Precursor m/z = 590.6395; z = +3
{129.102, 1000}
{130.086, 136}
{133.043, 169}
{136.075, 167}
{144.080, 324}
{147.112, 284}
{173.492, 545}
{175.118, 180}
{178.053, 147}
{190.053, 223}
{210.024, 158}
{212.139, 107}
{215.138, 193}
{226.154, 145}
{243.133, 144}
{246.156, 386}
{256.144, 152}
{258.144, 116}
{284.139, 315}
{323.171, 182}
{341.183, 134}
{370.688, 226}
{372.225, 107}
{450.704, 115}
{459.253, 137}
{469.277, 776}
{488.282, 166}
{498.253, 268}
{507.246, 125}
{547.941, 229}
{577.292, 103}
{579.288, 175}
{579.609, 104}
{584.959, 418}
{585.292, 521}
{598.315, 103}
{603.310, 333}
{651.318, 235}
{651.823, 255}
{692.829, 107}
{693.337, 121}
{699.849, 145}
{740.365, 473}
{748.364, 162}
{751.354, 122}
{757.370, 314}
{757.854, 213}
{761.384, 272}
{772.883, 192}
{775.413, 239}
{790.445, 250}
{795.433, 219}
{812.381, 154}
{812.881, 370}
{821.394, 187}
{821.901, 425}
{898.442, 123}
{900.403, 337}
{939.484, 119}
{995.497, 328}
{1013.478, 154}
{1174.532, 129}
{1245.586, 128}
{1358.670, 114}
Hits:
1. KPWLSYPHYEPPQK [0.99]
Elemental formula: C86H120N20O21
Monoisotopic mass: 1768.8937 Da
Intensity explained: 48%
Cleavages seen: 12 of 13
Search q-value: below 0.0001
Protein's organism: Mus musculus
Measured neutral mass: 1768.897 Da
Residues whose order the peaks leave open: S5-Y6
Ions assigned: y1-18 129.102, y1-17 130.086, Y immonium 136.075, y1 147.112, b2 226.154, y2-17 258.144, internal PPQ 323.171, y3 372.225, y4 469.277, y8(2+) 498.253, y13(3+) 547.941, precursor-17(3+) 584.959, precursor-17(3+) 13C 585.292, y5 598.315, b10(2+) 651.318, b10(2+) 13C 651.823, b11(2+) 699.849, b12(2+) 748.364, y6 761.384, y12(2+) 772.883, b6 775.413, y13-17(2+) 812.881, y13(2+) 821.394, y7 898.442, y8 995.497, y10 1245.586, y11 1358.670
Probable co-eluting peptide: KQELEEIC(cam)HDLEAR, 3+, precursor 590.62. Ions: y1 175.118, y2 246.156, y4 488.282, y5 603.310, y6 740.365, b6 757.370, y7 900.403, y8 1013.478

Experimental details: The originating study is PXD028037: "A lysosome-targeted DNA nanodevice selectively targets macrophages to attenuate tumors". Source species: Mus musculus. Proteins were proteolysed with trypsin. Data were collected with HCD fragmentation on Orbitrap Fusion Lumos.